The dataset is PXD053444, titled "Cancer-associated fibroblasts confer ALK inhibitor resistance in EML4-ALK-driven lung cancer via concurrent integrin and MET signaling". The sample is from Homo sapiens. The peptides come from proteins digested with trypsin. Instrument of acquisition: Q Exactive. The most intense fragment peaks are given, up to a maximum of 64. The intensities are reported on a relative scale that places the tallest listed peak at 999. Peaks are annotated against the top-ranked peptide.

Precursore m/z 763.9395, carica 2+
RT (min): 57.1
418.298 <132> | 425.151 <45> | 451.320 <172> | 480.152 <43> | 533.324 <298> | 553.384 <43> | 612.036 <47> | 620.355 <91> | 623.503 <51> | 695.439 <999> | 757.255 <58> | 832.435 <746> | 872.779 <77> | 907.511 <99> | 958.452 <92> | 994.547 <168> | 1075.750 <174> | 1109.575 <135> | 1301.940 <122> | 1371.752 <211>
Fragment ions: y1 451.32, y3 695.44, y5 907.51, y6 994.55, y7 1109.58, b1 418.30, b2 533.32, b3 620.36, b5 832.44
Match: [+304.2071]-LDSPDPFK[+304.2071], probability 99%
Calculated monoisotopic mass: 1525.8637 Da
Error: +0.5 ppm
Matched intensity: 75%
Cleavages seen: 5 of 7
From protein: Epidermal growth factor receptor substrate 15 (EPS15, P42566)
Protein positions: 794-801
Protein's organism: Homo sapiens
Residues the ladder does not order: P4-D5, P6-F7